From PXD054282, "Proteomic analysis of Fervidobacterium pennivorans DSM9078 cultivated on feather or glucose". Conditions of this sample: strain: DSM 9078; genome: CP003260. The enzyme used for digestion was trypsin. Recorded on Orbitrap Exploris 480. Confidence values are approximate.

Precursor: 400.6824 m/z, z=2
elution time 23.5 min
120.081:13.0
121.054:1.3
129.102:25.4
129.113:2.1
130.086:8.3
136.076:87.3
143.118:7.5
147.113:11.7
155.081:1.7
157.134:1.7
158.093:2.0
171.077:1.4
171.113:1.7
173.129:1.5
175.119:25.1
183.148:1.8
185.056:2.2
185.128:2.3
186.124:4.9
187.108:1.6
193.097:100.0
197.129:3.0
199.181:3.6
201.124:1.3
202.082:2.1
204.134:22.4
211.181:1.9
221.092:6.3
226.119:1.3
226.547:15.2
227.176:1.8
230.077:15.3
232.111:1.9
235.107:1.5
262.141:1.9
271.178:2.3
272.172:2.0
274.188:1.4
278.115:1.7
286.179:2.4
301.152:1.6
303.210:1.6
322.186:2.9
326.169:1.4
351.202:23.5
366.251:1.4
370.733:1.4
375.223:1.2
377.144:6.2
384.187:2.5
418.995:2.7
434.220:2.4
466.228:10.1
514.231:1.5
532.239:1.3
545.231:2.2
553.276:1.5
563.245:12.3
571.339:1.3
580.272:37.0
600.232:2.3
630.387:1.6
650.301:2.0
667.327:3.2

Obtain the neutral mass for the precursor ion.
799.350 Da, found by subtracting 1.00728 from the m/z and multiplying the difference by 2.

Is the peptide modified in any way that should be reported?
Negative.

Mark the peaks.
193.097 [a2], 136.076 [immonium Y], 580.272 [y5], 129.102 [y1-H2O], 351.202 [y3], 204.134 [y2], 230.077 [int ND], 120.081 [immonium F], 563.245 [y5-NH3], 147.113 [y1], 466.228 [y4], 130.086 [y1-NH3], 221.092 [b2], 377.144 [int NDF], 186.124 [y2-H2O], 202.082 [int ND-CO], 278.115 [int YN], 187.108 [y2-NH3]

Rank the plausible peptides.
GYNDFGK
Confidence: firm, 99%

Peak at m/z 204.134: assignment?
m/z 204.134 corresponds to y2, i.e. the last 2 residues (GK), charge 1+.

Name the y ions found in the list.
y1, y2, y3, y4 and y5.

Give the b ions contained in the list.
b2.

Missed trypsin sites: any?
No site was missed.